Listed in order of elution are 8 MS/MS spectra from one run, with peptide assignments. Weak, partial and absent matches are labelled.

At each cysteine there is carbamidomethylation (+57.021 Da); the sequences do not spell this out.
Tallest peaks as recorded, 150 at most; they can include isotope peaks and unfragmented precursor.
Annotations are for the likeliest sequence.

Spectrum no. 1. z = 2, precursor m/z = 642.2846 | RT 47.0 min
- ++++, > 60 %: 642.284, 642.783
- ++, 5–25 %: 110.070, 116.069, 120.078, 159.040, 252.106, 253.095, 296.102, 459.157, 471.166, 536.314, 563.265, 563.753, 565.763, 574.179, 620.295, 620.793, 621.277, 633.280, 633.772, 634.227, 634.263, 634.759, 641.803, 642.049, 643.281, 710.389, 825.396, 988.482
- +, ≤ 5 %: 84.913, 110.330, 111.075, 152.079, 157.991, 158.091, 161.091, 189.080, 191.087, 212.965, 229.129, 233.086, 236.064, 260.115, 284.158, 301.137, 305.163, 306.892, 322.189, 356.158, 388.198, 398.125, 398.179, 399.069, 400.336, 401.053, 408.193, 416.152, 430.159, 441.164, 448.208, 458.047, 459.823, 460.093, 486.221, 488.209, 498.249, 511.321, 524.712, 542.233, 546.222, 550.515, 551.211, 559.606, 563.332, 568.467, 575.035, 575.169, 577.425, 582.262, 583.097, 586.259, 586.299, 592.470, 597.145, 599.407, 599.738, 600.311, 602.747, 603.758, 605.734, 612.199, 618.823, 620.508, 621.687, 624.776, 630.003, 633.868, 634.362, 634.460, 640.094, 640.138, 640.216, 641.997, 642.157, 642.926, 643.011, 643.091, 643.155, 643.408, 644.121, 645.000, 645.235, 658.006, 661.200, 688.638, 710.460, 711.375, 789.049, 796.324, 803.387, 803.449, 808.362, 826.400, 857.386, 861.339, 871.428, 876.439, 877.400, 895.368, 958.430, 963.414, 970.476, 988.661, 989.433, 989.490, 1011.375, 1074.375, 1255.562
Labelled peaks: 322.189 (y2 +FR); 536.314 (y4 +LT); 710.389 (y6 +SS); 825.396 (y7 +D); 988.482 (y8 +Y); 563.265 (y9²⁺ +H); 159.040 (b1 +(carb)-D); 296.102 (b2 +H); 459.157 (b3 +Y); 574.179 (b4 +D); 861.339 (b7 +SSL); 158.091 (y1-NH3); 305.163 (y2-NH3); 808.362 (y7-NH3); 970.476 (y8-H2O); 486.221 (y8-NH3²⁺); 546.222 (b9-H2O²⁺); 633.280 (p-H2O²⁺); 633.772 (p-NH3²⁺); 642.284 (p²⁺); 416.152 (internal-HYD); 110.070 (imm. H); 120.078 (imm. F); 642.783 (p²⁺ M+1); 826.400 (y7 M+1); 989.490 (y8 M+1)
Likeliest peptide: (carb)-DHYDSSLTFR
Confidence: 90%
Other possibilities: none

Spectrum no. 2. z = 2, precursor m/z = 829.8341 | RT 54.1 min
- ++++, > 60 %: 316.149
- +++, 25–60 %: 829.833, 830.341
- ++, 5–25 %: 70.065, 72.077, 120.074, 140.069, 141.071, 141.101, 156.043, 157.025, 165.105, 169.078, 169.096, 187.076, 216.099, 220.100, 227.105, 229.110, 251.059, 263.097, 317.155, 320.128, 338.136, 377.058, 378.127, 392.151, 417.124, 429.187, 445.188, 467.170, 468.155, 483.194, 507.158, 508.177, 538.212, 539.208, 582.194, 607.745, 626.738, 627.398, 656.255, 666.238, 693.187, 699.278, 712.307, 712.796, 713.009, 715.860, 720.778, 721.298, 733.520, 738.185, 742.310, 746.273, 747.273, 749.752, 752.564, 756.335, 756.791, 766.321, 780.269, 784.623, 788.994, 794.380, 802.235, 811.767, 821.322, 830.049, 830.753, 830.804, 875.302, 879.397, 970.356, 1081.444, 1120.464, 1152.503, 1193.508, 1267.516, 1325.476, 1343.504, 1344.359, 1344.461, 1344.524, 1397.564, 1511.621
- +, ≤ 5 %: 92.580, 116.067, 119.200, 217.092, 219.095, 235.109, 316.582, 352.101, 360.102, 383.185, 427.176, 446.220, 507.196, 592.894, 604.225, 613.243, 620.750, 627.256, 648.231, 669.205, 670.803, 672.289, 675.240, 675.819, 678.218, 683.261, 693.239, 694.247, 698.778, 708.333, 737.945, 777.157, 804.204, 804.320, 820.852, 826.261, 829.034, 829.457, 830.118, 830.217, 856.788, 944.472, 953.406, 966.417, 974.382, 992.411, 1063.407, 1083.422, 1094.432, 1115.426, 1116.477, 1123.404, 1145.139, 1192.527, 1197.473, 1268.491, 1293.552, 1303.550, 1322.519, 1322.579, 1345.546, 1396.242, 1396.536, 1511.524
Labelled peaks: 219.095 (y2 +AE); 316.149 (y3 +P); 467.170 (y4 +E(na)); 538.212 (y5 +A); 766.321 (y7 +VE); 879.397 (y8 +I); 1152.503 (y11 +GES); 1267.516 (y12 +D); 263.097 (b2 +FD); 392.151 (b3 +E); 693.239 (b6 +DGE); 780.269 (b7 +S); 992.411 (b9 +IV); 1343.504 (b12 +EAE(na)); 1511.621 (b14 +PA); 235.109 (a2); 821.322 (p-NH3²⁺); 829.833 (p²⁺); 360.102 (internal-DED); 417.124 (internal-DEDG); 70.065 (imm. P); 317.155 (y3 M+1)
Likeliest peptide: FDEDGESIVEAEPAE and a sodium ion in place of a proton (+21.982 Da), position not fixed by the fragments
Confidence: 90%
Other possibilities: none

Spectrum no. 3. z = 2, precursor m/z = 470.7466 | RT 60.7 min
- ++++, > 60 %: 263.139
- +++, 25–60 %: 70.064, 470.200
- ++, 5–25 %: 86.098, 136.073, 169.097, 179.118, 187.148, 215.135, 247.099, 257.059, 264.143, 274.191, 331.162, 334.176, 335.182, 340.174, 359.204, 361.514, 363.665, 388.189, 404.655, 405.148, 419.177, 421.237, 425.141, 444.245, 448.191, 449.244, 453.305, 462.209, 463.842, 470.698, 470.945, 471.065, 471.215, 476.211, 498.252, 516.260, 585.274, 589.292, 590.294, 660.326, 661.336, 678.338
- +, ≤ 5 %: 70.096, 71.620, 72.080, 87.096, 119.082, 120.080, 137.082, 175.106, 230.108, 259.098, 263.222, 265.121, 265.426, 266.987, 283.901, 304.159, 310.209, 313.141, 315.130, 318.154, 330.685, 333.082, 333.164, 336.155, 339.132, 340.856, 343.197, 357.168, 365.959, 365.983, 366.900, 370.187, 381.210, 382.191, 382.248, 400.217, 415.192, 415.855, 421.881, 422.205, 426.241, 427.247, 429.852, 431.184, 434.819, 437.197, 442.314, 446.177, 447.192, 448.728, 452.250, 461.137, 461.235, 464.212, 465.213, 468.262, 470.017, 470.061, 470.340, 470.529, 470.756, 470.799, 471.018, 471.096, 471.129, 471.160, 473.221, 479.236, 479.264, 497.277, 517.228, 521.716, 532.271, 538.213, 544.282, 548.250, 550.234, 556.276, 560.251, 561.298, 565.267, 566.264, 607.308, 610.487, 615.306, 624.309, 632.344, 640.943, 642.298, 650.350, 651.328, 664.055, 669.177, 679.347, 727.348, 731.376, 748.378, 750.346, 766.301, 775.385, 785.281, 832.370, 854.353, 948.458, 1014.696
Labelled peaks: 263.139 (y2 +PF); 334.176 (y3 +A); 343.197 (b3 +LTQ); 444.245 (b4 +T); 607.308 (b5 +Y); 678.338 (b6 +A); 589.292 (b5-H2O); 650.350 (a6); 169.097 (internal-AP); 331.162 (internal-TQT); 336.155 (internal-TYA); 464.212 (internal-QTYA); 70.064 (imm. P); 86.098 (imm. L/I); 120.080 (imm. F); 264.143 (y2 M+1); 335.182 (y3 M+1); 590.294 (b5-H2O M+1); 679.347 (b6 M+1)
Likeliest peptide: LTQTYAPF
Confidence: 90%
Other possibilities: none

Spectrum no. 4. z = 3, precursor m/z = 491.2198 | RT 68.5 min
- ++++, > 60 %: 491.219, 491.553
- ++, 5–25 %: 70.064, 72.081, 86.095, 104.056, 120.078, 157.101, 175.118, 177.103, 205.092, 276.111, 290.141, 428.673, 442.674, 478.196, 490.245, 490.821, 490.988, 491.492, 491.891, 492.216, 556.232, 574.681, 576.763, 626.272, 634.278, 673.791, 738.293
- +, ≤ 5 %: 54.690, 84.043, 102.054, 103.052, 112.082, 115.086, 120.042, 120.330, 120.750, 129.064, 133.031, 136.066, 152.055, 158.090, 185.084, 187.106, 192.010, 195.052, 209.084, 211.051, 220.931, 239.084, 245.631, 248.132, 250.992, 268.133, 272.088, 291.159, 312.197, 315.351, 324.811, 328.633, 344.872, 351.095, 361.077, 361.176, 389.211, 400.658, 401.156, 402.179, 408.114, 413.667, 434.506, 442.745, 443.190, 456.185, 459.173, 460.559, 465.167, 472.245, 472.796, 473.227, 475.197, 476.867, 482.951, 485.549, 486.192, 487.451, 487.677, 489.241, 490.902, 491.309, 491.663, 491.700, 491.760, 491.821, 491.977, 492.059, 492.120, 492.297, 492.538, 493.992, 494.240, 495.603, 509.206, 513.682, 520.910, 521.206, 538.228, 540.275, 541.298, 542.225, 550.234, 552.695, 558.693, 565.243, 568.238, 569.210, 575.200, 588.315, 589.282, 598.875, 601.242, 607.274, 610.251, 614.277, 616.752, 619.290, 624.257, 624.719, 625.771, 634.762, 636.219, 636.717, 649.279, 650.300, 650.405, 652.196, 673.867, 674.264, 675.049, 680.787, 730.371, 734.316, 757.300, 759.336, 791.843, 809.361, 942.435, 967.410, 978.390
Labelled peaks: 175.118 (y1 +R); 290.141 (y2 +D); 361.176 (y3 +A); 489.241 (y5 +GA); 588.315 (y6 +V); 413.667 (y8²⁺ +AE(ca)); 576.763 (y12²⁺); 634.278 (y13²⁺ +D); 205.092 (b2 +GF); 158.090 (y1-NH3); 625.771 (y13-NH3²⁺); 177.103 (a2); 485.549 (p-NH3³⁺); 491.219 (p³⁺); 72.081 (imm. V); 86.095 (imm. L/I); 120.078 (imm. F); 491.553 (p³⁺ M+1)
Likeliest peptide: GFDAAALAEVGAADR and a calcium ion in place of two protons (+37.947 Da), position not fixed by the fragments
Confidence: 40%
Other possibilities: none

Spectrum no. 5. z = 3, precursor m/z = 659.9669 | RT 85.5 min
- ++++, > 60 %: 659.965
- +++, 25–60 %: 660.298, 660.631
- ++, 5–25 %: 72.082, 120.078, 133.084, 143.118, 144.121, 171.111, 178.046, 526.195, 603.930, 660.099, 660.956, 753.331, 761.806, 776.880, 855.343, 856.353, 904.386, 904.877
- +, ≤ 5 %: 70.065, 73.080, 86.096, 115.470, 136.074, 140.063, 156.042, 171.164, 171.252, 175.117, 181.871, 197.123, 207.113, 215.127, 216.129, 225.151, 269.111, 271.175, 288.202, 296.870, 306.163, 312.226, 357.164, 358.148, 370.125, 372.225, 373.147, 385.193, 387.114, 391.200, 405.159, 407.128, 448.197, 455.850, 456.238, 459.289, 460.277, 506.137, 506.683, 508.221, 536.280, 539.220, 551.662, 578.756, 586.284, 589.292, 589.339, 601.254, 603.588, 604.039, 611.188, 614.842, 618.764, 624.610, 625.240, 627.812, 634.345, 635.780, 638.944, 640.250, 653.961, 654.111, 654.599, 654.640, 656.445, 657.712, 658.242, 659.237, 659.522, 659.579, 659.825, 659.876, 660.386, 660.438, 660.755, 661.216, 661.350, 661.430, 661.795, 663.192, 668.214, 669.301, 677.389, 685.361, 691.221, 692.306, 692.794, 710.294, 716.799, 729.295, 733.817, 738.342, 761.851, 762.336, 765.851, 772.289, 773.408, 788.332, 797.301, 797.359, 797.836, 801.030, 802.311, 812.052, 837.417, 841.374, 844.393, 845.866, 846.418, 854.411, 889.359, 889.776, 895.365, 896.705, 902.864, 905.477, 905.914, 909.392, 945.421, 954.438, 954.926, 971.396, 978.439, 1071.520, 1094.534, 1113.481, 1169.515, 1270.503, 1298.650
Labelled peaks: nothing assigned
Likeliest peptide: no confident match

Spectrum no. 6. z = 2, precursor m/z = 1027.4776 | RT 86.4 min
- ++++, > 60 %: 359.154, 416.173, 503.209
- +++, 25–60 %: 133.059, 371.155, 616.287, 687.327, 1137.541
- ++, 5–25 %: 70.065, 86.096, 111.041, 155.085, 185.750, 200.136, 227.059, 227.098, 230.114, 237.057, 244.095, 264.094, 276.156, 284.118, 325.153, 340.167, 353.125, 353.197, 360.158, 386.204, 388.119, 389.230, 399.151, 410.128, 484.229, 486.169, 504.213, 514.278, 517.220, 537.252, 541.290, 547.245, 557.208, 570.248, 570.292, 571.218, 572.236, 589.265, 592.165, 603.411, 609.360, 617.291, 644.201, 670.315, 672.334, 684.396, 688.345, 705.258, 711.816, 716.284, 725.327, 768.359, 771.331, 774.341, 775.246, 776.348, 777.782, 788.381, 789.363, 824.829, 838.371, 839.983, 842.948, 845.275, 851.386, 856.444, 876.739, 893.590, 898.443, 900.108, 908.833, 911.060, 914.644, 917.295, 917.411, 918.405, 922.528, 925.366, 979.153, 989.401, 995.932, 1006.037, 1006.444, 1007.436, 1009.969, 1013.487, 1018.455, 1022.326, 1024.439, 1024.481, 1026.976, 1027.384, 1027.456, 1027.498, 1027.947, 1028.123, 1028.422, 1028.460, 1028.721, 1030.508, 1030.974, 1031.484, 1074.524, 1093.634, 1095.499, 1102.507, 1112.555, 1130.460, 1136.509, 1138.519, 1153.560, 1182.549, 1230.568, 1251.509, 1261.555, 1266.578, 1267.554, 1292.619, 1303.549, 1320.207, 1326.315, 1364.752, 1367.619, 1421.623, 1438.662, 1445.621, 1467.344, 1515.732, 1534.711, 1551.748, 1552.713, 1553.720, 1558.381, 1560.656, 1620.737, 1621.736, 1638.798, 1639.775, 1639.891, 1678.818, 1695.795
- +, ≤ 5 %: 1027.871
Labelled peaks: 133.059 (y1 +N); 359.154 (y3 +PE); 416.173 (y4 +G); 503.209 (y5 +S); 616.287 (y6 +L); 687.327 (y7 +A); 788.381 (y8 +T); 917.411 (y9 +E); 1030.508 (y10 +I); 838.371 (b8); 1024.439 (b10 +SV); 1137.541 (b11 +I); 1266.578 (b12 +E); 1367.619 (b13 +T); 1438.662 (b14 +A); 1551.748 (b15 +L); 1638.798 (b16 +S); 1695.795 (b17 +G); 244.095 (y2-H2O); 399.151 (y4-NH3); 1013.487 (y10-NH3); 1112.555 (y11-NH3); 570.248 (b6-H2O); 1006.444 (b10-H2O); 1421.623 (b14-NH3); 1534.711 (b15-NH3); 1620.737 (b16-H2O); 1621.736 (b16-NH3); 200.136 (a2); 1018.455 (p-H2O²⁺); 371.155 (internal-SGPE); 70.065 (imm. P); 86.096 (imm. L/I); 360.158 (y3 M+1); 504.213 (y5 M+1); 617.291 (y6 M+1)
Likeliest peptide: NIGESSYSSVIETALSGPEN
Confidence: 99%
Other possibilities: none

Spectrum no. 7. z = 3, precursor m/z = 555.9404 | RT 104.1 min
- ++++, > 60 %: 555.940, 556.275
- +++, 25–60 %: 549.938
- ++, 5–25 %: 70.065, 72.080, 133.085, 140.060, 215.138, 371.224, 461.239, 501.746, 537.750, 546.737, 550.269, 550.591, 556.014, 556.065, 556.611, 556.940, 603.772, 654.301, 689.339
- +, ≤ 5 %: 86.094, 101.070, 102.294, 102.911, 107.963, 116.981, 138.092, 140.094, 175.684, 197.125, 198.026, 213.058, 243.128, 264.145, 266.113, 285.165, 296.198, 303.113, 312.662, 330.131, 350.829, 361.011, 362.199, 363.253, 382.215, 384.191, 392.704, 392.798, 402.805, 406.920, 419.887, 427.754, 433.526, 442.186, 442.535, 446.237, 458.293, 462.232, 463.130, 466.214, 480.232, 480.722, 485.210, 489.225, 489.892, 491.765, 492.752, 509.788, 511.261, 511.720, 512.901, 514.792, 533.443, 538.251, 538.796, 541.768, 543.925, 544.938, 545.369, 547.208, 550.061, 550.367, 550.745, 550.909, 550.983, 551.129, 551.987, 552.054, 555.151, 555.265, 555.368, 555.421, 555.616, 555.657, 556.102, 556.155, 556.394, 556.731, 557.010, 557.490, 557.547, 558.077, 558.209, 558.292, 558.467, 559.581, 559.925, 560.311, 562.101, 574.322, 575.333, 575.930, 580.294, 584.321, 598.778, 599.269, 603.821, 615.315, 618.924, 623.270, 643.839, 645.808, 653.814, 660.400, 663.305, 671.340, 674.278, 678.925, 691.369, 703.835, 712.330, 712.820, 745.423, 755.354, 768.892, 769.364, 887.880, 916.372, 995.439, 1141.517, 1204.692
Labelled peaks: 461.239 (y4); 574.322 (y5 +L); 689.339 (y6 +D); 485.210 (y8²⁺ +LE(ca)); 541.768 (y9²⁺ +I); 598.778 (y10²⁺ +N); 712.330 (y12²⁺ +VQ); 768.892 (y13²⁺ +I); 243.128 (b2 +EI); 285.165 (y2-H2O); 671.340 (y6-H2O); 653.814 (y11-H2O²⁺); 654.301 (y11-NH3²⁺); 703.835 (y12-NH3²⁺); 215.138 (a2); 549.938 (p-H2O³⁺); 72.080 (imm. V); 86.094 (imm. L/I); 101.070 (imm. Q); 550.269 (p-H2O³⁺ M+1)
Likeliest peptide: EIVQNILEDLTGQR with a calcium ion in place of two protons (+37.947 Da) (unlocalised)
Confidence: 20%
Other possibilities: ELVQNILEDLTGQR, carrying a calcium ion in place of two protons (+37.947 Da) at an undetermined site [10%]

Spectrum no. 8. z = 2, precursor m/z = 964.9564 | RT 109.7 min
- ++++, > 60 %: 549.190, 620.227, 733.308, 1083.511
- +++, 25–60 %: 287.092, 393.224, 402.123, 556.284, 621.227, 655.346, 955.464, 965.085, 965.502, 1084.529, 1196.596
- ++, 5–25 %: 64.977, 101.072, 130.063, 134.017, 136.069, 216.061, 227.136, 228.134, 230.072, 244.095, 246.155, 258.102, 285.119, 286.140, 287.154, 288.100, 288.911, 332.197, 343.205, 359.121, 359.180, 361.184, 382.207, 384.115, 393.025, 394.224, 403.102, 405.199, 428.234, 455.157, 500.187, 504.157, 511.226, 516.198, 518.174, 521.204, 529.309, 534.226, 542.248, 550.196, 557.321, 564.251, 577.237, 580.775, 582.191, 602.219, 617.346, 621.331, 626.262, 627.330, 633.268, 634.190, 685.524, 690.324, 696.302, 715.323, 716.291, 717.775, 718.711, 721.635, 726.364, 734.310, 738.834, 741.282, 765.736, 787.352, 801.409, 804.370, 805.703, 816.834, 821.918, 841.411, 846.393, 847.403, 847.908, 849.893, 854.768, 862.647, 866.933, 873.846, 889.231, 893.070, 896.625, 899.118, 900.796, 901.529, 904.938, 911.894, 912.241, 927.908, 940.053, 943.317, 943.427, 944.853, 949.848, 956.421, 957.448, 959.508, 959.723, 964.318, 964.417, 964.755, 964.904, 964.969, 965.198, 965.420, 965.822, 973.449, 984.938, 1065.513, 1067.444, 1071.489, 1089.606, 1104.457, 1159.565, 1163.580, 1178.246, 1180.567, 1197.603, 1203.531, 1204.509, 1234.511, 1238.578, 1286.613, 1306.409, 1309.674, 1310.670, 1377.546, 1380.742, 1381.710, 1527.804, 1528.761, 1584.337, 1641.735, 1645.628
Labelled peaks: 246.155 (y2 +AR); 393.224 (y3 +F); 556.284 (y4 +Y); 627.330 (y5 +A); 841.411 (y7 +DV); 955.464 (y8 +N); 1083.511 (y9 +Q); 1196.596 (y10 +I); 1309.674 (y11 +L); 655.346 (y11²⁺); 1380.742 (y12 +A); 1527.804 (y13 +F); 821.918 (y14²⁺ +D); 216.061 (b2 +(carb)-GD); 287.092 (b3 +A); 402.123 (b4 +D); 549.190 (b5 +F); 620.227 (b6 +A); 733.308 (b7 +L); 846.393 (b8 +I); 1203.531 (b11 +QND); 1065.513 (y9-H2O); 384.115 (b4-H2O); 602.219 (b6-H2O); 1071.489 (b10-NH3); 286.140 (internal-DVA); 332.197 (internal-FAL); 101.072 (imm. Q); 394.224 (y3 M+1); 550.196 (b5 M+1); 621.227 (b6 M+1); 734.310 (b7 M+1); 1197.603 (y10 M+1); 1310.670 (y11 M+1)
Likeliest peptide: (carb)-GDADFALIQNDVAYFAR
Confidence: 90%
Other possibilities: none

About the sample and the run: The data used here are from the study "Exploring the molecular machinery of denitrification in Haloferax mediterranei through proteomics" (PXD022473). The sample was taken from Haloferax mediterranei ATCC 33500. The study characterises the membrane proteome of the haloarchaeon Haloferax mediterranei grown anaerobically with nitrate (denitrifying conditions). Membranes were solubilised with Triton X-100 into micelles, which were enriched for denitrification enzymes by two anion-exchange chromatography steps, and the crude extract and eluates were analysed by LC-MS/MS. Sample conditions: strain: R-4 (ATCC 33500); material: membrane fraction (detergent micelles); genotype: wild type; treatment: anaerobic with 50 mM nitrate (denitrifying); time: 6 days anaerobic incubation; medium: 20% salt water with 0.5% yeast extract; extract: Triton X-100 solubilised membrane proteins; method: reversed-phase peptide LC, positive ESI QTOF, Auto MS/MS. The proteins underwent trypsin digestion. Fragmentation used: CID.